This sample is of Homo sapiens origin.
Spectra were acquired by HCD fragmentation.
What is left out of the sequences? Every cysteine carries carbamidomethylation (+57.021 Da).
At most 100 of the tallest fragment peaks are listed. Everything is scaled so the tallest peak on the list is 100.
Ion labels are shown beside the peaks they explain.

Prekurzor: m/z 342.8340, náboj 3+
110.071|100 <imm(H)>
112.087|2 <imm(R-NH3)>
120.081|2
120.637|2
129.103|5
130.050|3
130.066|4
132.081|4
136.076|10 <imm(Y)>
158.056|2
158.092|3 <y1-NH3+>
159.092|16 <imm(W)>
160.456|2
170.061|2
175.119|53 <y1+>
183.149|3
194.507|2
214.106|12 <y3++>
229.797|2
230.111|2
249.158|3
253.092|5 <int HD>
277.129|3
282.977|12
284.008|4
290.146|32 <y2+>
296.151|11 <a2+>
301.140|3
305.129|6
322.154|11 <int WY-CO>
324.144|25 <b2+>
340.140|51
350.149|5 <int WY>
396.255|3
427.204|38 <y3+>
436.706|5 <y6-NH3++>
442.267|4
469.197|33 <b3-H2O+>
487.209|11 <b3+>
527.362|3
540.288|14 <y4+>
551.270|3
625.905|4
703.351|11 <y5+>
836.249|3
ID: HWYLHDR (confident)
Formula: C48H63N15O11
Explained intensity: 75%
From protein: Kallistatin (SERPINA4, P29622)
Residues: 253-259
Neutral mass: 1025.480 Da
Order not fixed by the main ion series: H1-W2